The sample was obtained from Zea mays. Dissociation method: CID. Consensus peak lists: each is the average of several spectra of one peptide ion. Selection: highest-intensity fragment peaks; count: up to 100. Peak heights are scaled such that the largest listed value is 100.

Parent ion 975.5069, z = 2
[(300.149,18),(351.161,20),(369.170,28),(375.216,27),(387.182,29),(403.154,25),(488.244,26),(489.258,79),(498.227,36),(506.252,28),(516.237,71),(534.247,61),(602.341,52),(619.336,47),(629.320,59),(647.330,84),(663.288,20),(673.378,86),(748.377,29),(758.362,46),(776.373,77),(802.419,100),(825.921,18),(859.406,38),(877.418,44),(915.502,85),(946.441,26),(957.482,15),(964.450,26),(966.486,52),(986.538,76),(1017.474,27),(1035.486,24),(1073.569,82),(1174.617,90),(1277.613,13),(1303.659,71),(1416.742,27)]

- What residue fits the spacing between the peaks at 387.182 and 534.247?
  The step is 147.065; phenylalanine (F) has residue mass 147.068 and matches it.

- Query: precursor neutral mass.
  Result 1948.999 Da; calc: (m/z − 1.00728) × 2.

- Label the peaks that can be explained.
  375.216 is y3; 489.258 is y4; 602.341 is y5; 673.378 is y6; 802.419 is y7; 915.502 is y8; 986.538 is y9; 1073.569 is y10; 1174.617 is y11; 1303.659 is y12; 1416.742 is y13; 825.921 is y15^2; 300.149 is b3; 387.182 is b4; 534.247 is b5; 647.330 is b6; 776.373 is b7; 877.418 is b8; 964.450 is b9; 1035.486 is b10; 1277.613 is b12; 369.170 is b4-H2O; 516.237 is b5-H2O; 629.320 is b6-H2O; 758.362 is b7-H2O; 859.406 is b8-H2O; 946.441 is b9-H2O; 1017.474 is b10-H2O; 506.252 is a5; 619.336 is a6; 748.377 is a7; 966.486 is parent-H2O^2

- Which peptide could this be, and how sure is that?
  EGLSFLETSALEAINVEK
Estimated probability: 99%

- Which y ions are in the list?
  y3, y4, y5, y6, y7, y8, y9, y10, y11, y12, y13 and y15.

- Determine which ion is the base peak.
  m/z 802.419 represents y7, namely the last 7 residues (EAINVEK), charge 1+.

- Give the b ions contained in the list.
  b3, b4, b5, b6, b7, b8, b9, b10 and b12.

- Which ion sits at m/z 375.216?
  The peak at m/z 375.216 comes from y3, that is, the last 3 residues (VEK), charge 1+.